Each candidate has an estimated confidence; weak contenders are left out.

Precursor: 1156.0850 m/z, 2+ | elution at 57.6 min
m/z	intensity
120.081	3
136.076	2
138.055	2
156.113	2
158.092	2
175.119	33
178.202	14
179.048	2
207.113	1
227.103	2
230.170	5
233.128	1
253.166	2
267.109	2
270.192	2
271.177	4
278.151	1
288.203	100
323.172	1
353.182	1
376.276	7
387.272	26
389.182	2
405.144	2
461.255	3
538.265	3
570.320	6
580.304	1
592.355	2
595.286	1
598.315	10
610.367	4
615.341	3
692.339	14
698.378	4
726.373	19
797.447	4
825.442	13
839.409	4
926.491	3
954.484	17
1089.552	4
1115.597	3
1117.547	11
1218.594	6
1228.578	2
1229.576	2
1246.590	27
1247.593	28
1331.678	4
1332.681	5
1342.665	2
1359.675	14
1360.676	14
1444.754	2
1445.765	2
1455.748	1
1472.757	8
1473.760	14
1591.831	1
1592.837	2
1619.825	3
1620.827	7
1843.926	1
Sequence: [+229.1629]-GSSHQVEYEILFPGC[+47.9847]VLR, probability 0.90
Modified residues: a TMT 6/10/11-plex tag on the N-terminus and trioxidation on C15 | Molecular formula: C99[13C]4H160N25[15N]O32S | Monoisotopic mass: 2310.1517 Da | Precursor mass error: +1.6 ppm | Cleavages seen: 15 of 17 | Neutral mass: 2310.155 Da
Assigned peaks: 175.119 = y1 +R | 288.203 = y2 +L | 387.272 = y3 +V | 538.265 = y4 +C[+47.9847] | 595.286 = y5 +G | 692.339 = y6 +P | 839.409 = y7 +F | 461.255 = b3 +[+229.1629]-GSS | 598.315 = b4 +H | 726.373 = b5 +Q | 825.442 = b6 +V | 954.484 = b7 +E | 1117.547 = b8 +Y | 1246.590 = b9 +E | 1359.675 = b10 +I | 1472.757 = b11 +L | 1619.825 = b12 +F | 158.092 = y1-NH3 | 270.192 = y2-H2O | 271.177 = y2-NH3 | 580.304 = b4-H2O | 1228.578 = b9-H2O | 570.320 = a4 | 698.378 = a5 | 797.447 = a6 | 926.491 = a7 | 1089.552 = a8 | 1218.594 = a9 | 1331.678 = a10 | 1444.754 = a11 | 1591.831 = a12 | 405.144 = int PGC[+47.9847]V | 120.081 = immonium F | 136.076 = immonium Y | 230.170 = intact tag | 1229.576 = b9-H2O M+1 | 1247.593 = b9 M+1 | 1332.681 = a10 M+1 | 1360.676 = b10 M+1 | 1445.765 = a11 M+1 | 1473.760 = b11 M+1 | 1592.837 = a12 M+1

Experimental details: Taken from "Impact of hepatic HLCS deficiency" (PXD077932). Organism: Mus musculus. Experimental condition: run type: fraction series; material: liver; genotype: Hlcs floxed; time: 24 h fasted; tmt mix: eGFP-injected control and iCre-injected Hlcs liver knockout; fraction: 1. The protease used was trypsin. Mass spectrometer Orbitrap Fusion Lumos, fragmentation HCD.